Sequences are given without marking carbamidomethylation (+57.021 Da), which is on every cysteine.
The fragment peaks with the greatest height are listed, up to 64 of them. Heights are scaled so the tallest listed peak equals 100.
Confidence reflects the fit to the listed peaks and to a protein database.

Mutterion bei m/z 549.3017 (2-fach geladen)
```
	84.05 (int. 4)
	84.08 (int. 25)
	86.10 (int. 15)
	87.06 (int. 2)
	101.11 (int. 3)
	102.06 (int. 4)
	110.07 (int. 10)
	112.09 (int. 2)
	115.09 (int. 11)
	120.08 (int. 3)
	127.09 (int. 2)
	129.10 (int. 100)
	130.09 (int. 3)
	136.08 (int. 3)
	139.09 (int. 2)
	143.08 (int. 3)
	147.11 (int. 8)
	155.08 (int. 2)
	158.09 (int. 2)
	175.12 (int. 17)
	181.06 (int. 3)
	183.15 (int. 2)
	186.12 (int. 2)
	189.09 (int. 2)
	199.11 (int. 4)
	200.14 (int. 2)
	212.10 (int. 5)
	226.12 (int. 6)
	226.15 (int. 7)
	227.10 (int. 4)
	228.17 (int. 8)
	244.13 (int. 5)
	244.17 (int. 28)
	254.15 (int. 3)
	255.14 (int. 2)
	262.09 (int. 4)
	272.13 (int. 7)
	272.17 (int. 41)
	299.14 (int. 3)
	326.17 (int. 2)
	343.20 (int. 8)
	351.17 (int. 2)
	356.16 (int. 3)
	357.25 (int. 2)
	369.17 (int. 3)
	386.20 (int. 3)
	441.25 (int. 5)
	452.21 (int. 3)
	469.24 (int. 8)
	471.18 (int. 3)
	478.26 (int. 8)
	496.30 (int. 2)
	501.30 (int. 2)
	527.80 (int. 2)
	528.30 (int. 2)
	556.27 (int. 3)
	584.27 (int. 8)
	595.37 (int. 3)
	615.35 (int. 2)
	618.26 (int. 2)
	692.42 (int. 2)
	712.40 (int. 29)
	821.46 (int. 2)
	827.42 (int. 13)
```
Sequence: (+43.01)-VKDPNSGLPK
Assignment confidence: 99%
Molecular formula: C47H80N14O16; Monoisotopic mass: 1096.5877 Da; Matched intensity: 60%; Cleavages seen: 8 of 9; Source protein: Drebrin-like protein (DBNL, Q9UJU6); Position in protein: 69-78; Organism: Homo sapiens; Order taken from the database: S6-G7
Fragment assignments: 147.11 y1; 244.17 y2; 357.25 y3; 501.30 y5; 615.35 y6; 712.40 y7; 827.42 y8; 478.26 y9 2+; 143.08 b1; 386.20 b3; 129.10 y1-H2O; 130.09 y1-NH3; 226.15 y2-H2O; 254.15 b2-NH3; 369.17 b3-NH3; 115.09 a1; 299.14 PNS internal; 356.16 PNSG internal; 469.24 PNSGL internal; 84.08 immonium K-NH3; 86.10 immonium L/I; 87.06 immonium N; 101.11 immonium K

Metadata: The sample derives from Homo sapiens. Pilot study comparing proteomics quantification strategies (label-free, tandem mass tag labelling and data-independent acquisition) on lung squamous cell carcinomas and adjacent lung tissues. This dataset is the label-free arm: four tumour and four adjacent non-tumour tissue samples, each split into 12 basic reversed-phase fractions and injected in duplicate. Experimental condition: material: lung tissue; clinical group: lung squamous cell carcinoma tumor; method: label-free LC-MS/MS, Q Exactive, basic reversed-phase fractionation; fraction: bRPLC fraction 02. The enzyme used for digestion was trypsin. The experiment used HCD for fragmentation.